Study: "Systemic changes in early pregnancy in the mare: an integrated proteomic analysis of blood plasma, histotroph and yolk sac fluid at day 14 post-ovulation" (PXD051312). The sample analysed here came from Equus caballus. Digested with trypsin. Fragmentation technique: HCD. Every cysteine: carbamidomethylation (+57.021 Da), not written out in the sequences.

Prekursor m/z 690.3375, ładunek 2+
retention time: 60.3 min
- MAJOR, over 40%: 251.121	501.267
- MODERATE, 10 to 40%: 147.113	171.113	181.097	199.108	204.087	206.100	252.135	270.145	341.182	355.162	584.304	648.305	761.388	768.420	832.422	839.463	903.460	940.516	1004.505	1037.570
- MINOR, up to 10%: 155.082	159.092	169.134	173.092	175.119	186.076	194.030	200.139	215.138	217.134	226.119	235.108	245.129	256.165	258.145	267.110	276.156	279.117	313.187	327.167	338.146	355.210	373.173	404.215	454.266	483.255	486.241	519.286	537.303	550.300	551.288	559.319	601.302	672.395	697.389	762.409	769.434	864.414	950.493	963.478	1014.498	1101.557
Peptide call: MFPTAALM(+15.99)PGAEK
Probability correct: 99%
Close rivals: none close
Modifications: oxidation on M8
Calculated monoisotopic mass: 1378.6625 Da
Cleavages seen: 10 of 12
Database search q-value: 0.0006
Precursor neutral mass: 1378.660 Da
Ion assignments:
- 147.11: y1
- 155.08: internal PG
- 171.11: internal PT-CO
- 173.09: internal TA
- 181.10: internal PT-H2O
- 199.11: internal PT
- 217.13: internal FP-CO
- 226.12: internal PGA
- 245.13: internal FP
- 251.12: a2
- 252.14: internal PTA-H2O
- 256.17: internal AAL
- 258.15: y2-H2O
- 270.15: internal PTA
- 276.16: y2
- 279.12: b2
- 341.18: internal PTAA
- 355.16: internal PGAE
- 404.22: y4
- 454.27: internal PTAAL
- 483.26: y5-H2O
- 501.27: y5
- 519.29: y11-CH4SO++
- 551.29: y11++
- 584.30: y6-CH4SO
- 601.30: internal PTAALM(+15.99)
- 648.31: y6
- 697.39: y7-CH4SO
- 761.39: y7
- 832.42: y8
- 839.46: y9-CH4SO
- 903.46: y9
- 940.52: y10-CH4SO
- 1004.51: y10
- 1037.57: y11-CH4SO
- 1101.56: y11